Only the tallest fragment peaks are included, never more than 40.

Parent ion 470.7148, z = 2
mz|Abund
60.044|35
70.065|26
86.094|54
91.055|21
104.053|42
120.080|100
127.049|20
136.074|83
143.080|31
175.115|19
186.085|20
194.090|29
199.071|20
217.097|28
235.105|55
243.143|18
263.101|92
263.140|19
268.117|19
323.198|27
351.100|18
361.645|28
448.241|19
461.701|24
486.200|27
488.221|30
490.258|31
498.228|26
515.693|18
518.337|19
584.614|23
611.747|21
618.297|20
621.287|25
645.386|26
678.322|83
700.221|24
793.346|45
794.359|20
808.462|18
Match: FDGMDSLR
Reliability: 98%
Mods: none; Theoretical neutral mass: 939.4120 Da; Taxon: Haloferax mediterranei; Neutral mass: 939.415 Da; Stretches of unproven order: G3-M4, D5-L7
What each peak is: 120.080 (F immonium), 263.101 (b2), 678.322 (y6), 235.105 (a2), 86.094 (L/I immonium), 793.346 (y7), 104.053 (M immonium), 60.044 (S immonium), 490.258 (y4), 461.701 (prec-H2O^2), 175.115 (y1)

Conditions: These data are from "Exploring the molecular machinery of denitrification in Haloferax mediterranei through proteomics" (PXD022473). Sample from Haloferax mediterranei ATCC 33500. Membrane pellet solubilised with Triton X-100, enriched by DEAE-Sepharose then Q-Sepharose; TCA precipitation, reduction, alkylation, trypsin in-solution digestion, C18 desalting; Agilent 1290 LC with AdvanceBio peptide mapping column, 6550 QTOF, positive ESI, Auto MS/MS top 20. Proteins were subjected to digestion with trypsin. Peptides were fragmented with CID.